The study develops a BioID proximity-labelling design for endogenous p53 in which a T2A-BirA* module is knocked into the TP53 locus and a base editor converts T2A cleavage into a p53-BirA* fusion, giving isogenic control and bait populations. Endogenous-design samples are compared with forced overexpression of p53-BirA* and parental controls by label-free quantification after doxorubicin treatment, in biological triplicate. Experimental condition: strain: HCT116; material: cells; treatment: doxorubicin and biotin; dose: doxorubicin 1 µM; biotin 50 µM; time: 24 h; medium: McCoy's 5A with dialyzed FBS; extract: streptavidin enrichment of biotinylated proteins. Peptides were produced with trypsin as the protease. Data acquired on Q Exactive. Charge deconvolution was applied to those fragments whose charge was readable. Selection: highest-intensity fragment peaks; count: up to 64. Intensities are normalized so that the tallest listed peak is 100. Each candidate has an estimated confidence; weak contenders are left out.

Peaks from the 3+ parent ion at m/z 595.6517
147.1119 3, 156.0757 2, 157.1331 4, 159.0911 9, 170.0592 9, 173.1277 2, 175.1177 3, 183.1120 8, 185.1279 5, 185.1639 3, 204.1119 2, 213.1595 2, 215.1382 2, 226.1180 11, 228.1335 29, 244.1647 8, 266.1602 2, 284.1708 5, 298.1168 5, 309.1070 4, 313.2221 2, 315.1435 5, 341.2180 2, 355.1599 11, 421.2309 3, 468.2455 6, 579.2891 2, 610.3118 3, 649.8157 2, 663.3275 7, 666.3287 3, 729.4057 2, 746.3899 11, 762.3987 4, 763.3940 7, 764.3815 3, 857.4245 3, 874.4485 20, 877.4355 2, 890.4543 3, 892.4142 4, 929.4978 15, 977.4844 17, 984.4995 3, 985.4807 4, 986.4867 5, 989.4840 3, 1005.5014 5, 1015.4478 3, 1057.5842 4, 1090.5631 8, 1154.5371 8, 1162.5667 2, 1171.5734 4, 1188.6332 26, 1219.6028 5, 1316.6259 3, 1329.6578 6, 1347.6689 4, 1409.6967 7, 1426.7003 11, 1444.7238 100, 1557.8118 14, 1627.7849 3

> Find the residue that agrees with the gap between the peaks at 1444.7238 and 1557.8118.
Spacing 113.0880 -> leucine or isoleucine (L/I), residue mass 113.0841.

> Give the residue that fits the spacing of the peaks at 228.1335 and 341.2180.
Between the peaks lies a gap of 113.0845, matching leucine or isoleucine (L/I), for which the residue mass is 113.0841.

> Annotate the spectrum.
147.11 y1, 284.17 y2, 421.23 y3, 663.33 y5, 762.40 y6, 890.45 y7, 977.48 y8, 1090.56 y9, 1219.60 y10, 610.31 y10^2, 1347.67 y11, 1444.72 y12, 1557.81 y13, 228.13 b3, 341.22 b4, 266.16 y2-H2O, 1329.66 y11-H2O, 1426.70 y12-H2O, 313.22 a4, 185.16 int. VL-CO, 213.16 int. VL, 226.12 int. PQ, 355.16 int. PQE, 468.25 int. LPQE

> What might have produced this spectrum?
GAVLPQEISQVNQHHK 0.99

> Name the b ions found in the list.
b3 and b4.